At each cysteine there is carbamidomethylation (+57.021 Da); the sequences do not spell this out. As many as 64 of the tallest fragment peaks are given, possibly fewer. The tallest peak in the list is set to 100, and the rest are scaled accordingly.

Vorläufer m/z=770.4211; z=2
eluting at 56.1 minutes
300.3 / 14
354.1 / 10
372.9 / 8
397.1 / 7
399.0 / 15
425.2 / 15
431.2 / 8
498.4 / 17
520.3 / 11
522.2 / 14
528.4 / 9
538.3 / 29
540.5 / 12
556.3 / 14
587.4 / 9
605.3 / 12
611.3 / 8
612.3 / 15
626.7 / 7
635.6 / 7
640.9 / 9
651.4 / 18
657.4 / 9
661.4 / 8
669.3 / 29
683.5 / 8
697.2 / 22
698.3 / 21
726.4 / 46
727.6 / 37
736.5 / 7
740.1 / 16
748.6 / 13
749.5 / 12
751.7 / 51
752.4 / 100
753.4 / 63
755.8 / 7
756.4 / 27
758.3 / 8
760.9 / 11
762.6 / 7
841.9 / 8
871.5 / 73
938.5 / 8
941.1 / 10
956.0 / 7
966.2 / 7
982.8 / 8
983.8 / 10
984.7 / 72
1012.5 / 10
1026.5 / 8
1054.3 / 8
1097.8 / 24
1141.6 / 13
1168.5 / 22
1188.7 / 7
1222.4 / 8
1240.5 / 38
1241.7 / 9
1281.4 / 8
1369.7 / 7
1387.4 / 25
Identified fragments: [(300.3, "y2"), (498.4, "y4"), (612.3, "y5"), (756.4, "y7"), (871.5, "y8"), (984.7, "y9"), (1097.8, "y10"), (1168.5, "y11"), (556.3, "b5"), (669.3, "b6"), (1141.6, "b11"), (1240.5, "b12"), (354.1, "b3-H2O"), (425.2, "b4-H2O"), (538.3, "b5-H2O"), (651.4, "b6-H2O"), (1369.7, "b13-H2O"), (528.4, "a5")]
Rank 1: EELALLDGSNVVFK(+6.02)
Conf.: high, 99%
Modified residues: a heavy SILAC label on K14 | Calculated mass: 1538.8288 Da | Explained intensity: 38% | Bonds covered: 9 of 13 | Protein match: Prefoldin subunit 6 (Pfdn6, Q03958) | Residues: 45-58 | Observed mass: 1538.828 Da | Residues the ladder does not order: E1-L3, G8-S9, F13-K14

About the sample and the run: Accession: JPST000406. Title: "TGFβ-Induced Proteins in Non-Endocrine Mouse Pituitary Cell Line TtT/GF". Taxonomy: Mus musculus. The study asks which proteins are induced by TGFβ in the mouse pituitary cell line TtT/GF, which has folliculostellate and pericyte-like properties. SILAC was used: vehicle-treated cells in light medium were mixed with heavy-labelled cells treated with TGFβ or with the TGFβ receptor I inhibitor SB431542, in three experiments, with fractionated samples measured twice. Conditions of this sample: strain: TtT/GF; material: cultured cells; silac mix: vehicle (light) and TGFβ (heavy); fraction: fraction 1. Digestion enzyme: trypsin. Mass spectrometer: LTQ Orbitrap. Fragment tolerance: 0.5 m/z.